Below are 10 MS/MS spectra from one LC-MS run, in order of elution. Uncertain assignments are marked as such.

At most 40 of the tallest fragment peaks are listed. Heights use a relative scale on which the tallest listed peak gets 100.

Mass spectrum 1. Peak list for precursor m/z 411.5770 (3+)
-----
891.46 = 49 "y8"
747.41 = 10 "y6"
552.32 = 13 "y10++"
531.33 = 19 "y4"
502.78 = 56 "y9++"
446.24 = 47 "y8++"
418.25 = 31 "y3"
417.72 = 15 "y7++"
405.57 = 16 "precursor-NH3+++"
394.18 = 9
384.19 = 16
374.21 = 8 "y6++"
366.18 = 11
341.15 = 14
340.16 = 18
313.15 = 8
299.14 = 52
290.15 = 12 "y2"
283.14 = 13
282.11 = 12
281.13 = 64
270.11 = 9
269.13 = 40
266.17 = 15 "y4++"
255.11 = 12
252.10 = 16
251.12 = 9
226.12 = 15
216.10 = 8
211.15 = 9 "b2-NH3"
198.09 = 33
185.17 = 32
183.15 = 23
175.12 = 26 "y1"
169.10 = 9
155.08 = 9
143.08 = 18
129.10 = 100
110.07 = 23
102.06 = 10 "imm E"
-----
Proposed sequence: KVIGSSEIKDR picked at isotope +1 (confidence 0.99)
Share of listed intensity explained: 37%; Residues the ladder does not order: S6-E7

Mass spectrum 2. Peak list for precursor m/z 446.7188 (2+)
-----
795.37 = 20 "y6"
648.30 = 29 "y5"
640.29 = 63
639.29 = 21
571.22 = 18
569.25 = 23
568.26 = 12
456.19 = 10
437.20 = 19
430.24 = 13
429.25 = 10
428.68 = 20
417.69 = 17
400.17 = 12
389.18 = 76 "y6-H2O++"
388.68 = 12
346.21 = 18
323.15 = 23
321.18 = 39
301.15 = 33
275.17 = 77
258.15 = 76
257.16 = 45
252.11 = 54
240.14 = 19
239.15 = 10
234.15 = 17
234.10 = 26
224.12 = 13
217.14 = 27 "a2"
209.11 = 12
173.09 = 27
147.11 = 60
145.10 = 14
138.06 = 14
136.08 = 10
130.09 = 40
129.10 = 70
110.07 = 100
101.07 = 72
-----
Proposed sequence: PFTDEQR (confidence 0.40); else something unlisted (confidence 0.60)

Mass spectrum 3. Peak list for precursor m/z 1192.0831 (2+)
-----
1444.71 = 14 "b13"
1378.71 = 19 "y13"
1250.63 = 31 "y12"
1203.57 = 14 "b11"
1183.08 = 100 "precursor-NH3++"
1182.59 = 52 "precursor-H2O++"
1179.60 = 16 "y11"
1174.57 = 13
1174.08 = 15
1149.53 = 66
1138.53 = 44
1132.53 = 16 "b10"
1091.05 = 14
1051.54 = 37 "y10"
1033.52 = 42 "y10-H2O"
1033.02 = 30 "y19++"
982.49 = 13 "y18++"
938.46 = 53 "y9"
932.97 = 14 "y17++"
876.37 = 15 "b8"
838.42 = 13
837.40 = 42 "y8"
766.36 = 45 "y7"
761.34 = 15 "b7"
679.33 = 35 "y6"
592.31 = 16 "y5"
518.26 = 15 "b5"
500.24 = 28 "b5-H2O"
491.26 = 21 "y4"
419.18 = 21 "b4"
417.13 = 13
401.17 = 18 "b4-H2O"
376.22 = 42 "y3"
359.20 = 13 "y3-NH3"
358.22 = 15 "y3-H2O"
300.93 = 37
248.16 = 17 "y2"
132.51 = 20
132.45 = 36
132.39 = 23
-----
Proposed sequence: TTDTVQDDKQAQLTASSTDQTK picked at isotope +1 (confidence 0.99)
Share of listed intensity explained: 73%; Species: Leuconostoc gasicomitatum; Residues the ladder does not order: T1-D3, Q6-D7, T21-K22

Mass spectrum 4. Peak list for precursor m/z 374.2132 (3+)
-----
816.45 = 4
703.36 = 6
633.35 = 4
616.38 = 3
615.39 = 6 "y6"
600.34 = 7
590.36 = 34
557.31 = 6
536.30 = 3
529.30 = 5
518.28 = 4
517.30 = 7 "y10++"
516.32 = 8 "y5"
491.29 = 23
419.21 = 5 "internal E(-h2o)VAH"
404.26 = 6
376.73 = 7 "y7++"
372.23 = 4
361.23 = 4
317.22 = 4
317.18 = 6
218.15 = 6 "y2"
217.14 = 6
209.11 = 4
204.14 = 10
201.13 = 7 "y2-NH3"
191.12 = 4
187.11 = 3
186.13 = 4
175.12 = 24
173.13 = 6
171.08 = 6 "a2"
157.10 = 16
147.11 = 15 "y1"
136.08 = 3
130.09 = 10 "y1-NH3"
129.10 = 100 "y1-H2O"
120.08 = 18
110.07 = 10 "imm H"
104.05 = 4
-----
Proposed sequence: SE(-h2o)VAHVANLAK (confidence 0.70); else S(-h2o)EVAHVANLAK (confidence 0.15); else something unlisted (confidence 0.15)
The doubt is over which residue is modified.
Species: Leuconostoc gelidum

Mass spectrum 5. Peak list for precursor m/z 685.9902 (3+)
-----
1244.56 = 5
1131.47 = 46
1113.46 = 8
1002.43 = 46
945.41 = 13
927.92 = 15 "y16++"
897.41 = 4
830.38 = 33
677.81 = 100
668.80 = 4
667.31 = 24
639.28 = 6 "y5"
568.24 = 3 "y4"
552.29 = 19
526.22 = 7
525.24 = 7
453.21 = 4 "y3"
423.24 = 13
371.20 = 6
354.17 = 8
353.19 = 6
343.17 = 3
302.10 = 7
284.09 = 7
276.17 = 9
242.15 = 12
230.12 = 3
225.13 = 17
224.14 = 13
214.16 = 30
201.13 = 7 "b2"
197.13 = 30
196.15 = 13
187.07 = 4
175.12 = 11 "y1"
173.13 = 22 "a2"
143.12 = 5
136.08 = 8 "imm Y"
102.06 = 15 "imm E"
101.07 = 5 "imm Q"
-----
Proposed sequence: SLSETVRDEAEAQADYDR picked at isotope +1 (confidence 0.75); else something unlisted (confidence 0.25)

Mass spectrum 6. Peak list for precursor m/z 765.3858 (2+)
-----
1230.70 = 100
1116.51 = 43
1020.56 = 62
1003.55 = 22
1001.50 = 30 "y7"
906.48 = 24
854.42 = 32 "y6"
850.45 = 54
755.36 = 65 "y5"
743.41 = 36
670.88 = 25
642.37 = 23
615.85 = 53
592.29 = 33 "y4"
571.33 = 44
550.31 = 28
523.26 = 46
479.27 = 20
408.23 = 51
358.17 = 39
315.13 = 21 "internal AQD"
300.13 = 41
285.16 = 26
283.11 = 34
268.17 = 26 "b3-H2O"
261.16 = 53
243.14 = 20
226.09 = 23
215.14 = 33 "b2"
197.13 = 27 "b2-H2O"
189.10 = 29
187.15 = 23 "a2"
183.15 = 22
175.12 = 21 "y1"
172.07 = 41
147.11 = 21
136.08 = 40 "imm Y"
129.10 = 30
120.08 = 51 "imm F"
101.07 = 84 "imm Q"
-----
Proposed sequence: LTAQDFVYSW(ox)QR (confidence 0.70); else something unlisted (confidence 0.30)

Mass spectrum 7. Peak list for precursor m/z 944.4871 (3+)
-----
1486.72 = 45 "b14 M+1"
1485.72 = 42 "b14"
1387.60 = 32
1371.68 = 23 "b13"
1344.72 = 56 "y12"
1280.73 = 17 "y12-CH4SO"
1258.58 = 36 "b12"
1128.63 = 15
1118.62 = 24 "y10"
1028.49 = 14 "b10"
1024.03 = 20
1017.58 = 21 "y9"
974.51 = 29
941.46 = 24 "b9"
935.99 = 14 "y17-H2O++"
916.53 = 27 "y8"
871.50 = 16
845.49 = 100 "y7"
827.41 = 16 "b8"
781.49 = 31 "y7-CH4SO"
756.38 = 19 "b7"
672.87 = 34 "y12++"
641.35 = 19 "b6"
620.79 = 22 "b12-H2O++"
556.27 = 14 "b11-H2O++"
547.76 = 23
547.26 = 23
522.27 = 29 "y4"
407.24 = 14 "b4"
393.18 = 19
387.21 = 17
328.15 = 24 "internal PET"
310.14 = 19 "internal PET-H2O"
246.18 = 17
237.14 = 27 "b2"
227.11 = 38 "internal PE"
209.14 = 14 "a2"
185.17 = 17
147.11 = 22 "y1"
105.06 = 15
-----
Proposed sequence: HVLGYADANSTELNPETTAPIIDLM(ox)K picked at isotope +2 (confidence 0.98)
Share of listed intensity explained: 76%; Species: Leuconostoc gasicomitatum; Residues the ladder does not order: H1-V2, L3-G4, Y5-A6, T11-E12, P15-E16, P20-I22, D23-M25

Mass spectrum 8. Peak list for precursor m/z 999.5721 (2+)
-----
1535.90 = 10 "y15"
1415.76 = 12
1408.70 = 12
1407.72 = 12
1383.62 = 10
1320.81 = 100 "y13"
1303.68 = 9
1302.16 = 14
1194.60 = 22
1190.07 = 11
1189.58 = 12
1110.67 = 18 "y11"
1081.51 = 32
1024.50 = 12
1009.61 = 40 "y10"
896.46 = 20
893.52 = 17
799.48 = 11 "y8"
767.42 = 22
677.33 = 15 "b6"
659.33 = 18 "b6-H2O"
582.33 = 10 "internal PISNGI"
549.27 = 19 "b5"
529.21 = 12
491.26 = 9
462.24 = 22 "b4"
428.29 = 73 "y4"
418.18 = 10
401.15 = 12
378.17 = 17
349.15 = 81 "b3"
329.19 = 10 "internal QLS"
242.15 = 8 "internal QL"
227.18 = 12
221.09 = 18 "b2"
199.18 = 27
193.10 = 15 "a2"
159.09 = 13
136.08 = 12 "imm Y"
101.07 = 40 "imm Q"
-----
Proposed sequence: GYQLSQPITPISNGIPLAK picked at isotope +1 (confidence 0.90)
Share of listed intensity explained: 61%; Species: Leuconostoc gasicomitatum; Residues the ladder does not order: G1-Y2, P7-I8, P10-I11, S12-I15, P16-K19

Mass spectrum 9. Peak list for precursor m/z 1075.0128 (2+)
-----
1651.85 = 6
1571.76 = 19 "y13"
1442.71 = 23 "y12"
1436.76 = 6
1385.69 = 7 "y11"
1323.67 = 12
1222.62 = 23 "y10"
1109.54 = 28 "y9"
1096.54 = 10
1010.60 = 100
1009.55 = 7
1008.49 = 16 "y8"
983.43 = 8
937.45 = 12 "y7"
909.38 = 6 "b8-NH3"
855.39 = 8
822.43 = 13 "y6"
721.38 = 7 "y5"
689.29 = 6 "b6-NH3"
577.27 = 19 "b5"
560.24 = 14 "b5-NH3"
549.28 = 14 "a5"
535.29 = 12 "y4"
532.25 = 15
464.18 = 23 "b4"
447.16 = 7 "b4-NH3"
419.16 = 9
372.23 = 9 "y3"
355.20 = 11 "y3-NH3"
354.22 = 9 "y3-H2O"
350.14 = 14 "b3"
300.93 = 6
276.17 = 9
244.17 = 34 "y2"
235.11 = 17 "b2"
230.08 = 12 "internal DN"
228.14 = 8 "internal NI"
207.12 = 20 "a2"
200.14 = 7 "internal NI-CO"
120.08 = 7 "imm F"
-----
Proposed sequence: SFDNIEGYLTADTWYQPK picked at isotope +1 (confidence 0.99)
Share of listed intensity explained: 67%; Species: Leuconostoc gelidum; Residues the ladder does not order: S1-F2, P17-K18

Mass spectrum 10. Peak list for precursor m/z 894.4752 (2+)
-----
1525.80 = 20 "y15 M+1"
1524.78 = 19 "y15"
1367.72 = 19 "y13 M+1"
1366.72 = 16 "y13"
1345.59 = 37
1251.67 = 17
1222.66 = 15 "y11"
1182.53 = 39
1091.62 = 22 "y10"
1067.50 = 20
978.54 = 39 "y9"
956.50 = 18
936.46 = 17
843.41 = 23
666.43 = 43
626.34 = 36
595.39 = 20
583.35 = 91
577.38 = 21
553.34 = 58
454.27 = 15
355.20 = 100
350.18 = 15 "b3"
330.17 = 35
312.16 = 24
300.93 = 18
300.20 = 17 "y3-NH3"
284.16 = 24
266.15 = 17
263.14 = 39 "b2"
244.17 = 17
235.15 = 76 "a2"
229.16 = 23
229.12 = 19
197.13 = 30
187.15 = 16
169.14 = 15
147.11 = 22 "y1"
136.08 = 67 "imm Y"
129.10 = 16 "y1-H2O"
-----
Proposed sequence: YVSAGSMINTFDLAGIK picked at isotope +1 (confidence 0.90)
Share of listed intensity explained: 34%; Residues the ladder does not order: Y1-V2, G5-S6, N9-I16

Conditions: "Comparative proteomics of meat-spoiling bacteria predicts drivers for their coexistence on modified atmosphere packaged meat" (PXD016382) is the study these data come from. Conditions of this sample: material: bacterial cells; medium: meat simulation medium; time: exponential growth phase. Digested with trypsin. The spectra come from Q Exactive HF-X, and fragmentation was by HCD.